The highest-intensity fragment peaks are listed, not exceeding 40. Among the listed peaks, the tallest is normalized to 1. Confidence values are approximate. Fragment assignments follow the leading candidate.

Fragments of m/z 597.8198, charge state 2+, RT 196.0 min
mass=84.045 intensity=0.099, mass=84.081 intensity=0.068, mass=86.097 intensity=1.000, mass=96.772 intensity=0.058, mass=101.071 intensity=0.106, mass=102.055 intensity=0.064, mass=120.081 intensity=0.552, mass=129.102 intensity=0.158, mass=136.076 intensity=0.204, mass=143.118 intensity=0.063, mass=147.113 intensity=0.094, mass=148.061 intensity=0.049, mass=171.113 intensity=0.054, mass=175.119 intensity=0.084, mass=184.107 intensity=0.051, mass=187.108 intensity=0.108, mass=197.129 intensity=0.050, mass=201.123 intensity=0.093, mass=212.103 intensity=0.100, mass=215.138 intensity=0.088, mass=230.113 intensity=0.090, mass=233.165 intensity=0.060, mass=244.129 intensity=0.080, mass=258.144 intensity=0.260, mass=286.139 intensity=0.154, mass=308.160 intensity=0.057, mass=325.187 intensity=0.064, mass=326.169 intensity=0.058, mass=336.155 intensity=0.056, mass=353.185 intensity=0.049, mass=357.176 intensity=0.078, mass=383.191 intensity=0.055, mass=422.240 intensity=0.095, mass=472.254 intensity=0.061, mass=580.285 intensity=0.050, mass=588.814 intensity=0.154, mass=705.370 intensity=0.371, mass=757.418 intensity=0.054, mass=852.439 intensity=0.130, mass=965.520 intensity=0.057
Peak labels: Imm-Q-NH3 (84.045) | Imm-K-NH3 (84.081) | Imm-L/I (86.097) | a1 (101.071) | Imm-F (120.081) | y1-H2O (129.102) | y1 (147.113) | internal-TI-H2O (197.129) | b2-H2O (212.103) | internal-TI (215.138) | b2 (230.113) | y2-NH3 (258.144) | b3-H2O (325.187) | b3-NH3 (326.169) | y5++ (353.185) | y3 (422.240) | b4-H2O (472.254) | parent-H2O++ (588.814) | y5 (705.370) | y6 (852.439) | y7 (965.520)
Best match: QTIFPWFQK
P(correct): 0.99
Other candidates: none in contention
Modifications: none | Formula: C60H83N13O13 | Theoretical neutral mass: 1193.6233 Da | Precursor mass error: +1.4 ppm | Explained intensity: 72% | Measured neutral mass: 1193.625 Da | Peptide ends: one end was not made by the enzyme | Order not shown by the fragments: Q1-T2, P5-W6, F7-Q8

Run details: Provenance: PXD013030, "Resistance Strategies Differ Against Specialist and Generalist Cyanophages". Experimental condition: organism: Synechococcus; treatment: cyanophage infection. Digest: trypsin. Acquisition: HCD on Q Exactive.